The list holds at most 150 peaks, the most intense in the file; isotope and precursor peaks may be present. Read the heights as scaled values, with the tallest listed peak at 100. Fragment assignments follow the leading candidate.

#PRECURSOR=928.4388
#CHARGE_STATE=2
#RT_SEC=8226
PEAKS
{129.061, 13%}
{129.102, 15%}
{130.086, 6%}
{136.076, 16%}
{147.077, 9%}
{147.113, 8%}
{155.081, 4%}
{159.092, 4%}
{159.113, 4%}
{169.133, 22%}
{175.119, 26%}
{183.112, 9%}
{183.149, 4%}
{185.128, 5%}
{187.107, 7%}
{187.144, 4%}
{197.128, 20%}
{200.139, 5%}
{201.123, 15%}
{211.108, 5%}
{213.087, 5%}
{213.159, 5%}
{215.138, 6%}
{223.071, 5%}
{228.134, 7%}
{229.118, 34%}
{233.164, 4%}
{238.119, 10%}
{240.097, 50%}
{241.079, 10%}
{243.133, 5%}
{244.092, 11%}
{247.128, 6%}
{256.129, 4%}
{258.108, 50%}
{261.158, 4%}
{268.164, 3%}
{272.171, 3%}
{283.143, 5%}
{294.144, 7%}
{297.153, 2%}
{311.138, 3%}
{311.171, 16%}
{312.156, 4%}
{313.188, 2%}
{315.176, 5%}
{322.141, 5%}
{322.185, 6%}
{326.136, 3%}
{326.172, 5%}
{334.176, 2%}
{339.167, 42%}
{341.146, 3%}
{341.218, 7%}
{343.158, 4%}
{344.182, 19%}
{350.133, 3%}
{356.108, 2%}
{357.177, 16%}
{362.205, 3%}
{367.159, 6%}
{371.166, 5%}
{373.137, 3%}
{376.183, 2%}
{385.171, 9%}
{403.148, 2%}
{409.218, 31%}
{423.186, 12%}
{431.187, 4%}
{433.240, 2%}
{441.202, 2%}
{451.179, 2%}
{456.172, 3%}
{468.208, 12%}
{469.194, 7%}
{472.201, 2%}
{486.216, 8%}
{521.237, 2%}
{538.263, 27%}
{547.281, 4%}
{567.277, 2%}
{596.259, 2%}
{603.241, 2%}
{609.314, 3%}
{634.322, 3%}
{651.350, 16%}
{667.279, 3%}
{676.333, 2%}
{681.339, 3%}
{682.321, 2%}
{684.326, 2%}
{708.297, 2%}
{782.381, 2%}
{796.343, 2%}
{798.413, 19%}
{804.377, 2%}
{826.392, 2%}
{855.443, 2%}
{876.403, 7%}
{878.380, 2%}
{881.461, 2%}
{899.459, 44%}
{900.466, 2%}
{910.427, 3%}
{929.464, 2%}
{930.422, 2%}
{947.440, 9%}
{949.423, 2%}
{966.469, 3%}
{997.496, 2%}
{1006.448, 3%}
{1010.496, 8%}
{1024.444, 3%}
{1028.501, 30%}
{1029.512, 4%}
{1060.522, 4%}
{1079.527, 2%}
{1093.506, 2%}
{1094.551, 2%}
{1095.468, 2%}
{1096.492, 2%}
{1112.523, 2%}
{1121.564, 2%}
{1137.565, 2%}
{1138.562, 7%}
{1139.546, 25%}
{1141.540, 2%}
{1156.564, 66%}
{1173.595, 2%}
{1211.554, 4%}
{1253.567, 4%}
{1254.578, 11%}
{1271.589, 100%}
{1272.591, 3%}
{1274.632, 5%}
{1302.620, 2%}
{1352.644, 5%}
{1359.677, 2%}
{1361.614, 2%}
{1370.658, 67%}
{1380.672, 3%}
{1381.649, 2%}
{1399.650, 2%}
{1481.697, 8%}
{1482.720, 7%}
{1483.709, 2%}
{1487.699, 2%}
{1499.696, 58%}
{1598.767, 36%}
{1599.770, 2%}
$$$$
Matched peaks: y1 175.119; y2 322.185; y3 409.218; y4 538.263; y5 651.350; y6 798.413; y7 899.459; y8 1028.501; y9 1156.564; y10 1271.589; y11 1370.658; y12 1499.696; y13 1598.767; b2 258.108; b3 357.177; b4 486.216; y4-NH3 521.237; y5-NH3 634.322; y8-H2O 1010.496; y10-H2O 1253.567; y11-H2O 1352.644; y12-H2O 1481.697; b2-H2O 240.097; b2-NH3 241.079; b3-H2O 339.167; b4-H2O 468.208; b4-NH3 469.194; b5-H2O 567.277; int QV-CO 200.139; int VE-CO 201.123; int VE-H2O 211.108; int IE-CO 215.138; int QV 228.134; int VE 229.118; int FI-CO 233.164; int IE 243.133; int DQ 244.092; int FI 261.158; int VDQ 343.158; int TFI 362.205; int DQE 373.137; int EVDQ 472.201; y7+i 900.466; y8+i 1029.512; y10+i 1272.591; y13+i 1599.770
Top candidate: EQVEVDQETFIESFR (0.99)
Mods: none | Molecular formula: C81H122N20O30 | Theoretical neutral mass: 1854.8636 Da | Bond coverage: 13 of 14 | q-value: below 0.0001 | Precursor neutral mass: 1854.863 Da

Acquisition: Material from Schistosoma mansoni was analysed. Experimental condition: material: male head; time: adult, 45 days after mouse infection; sex: male. The peptides result from digestion with trypsin.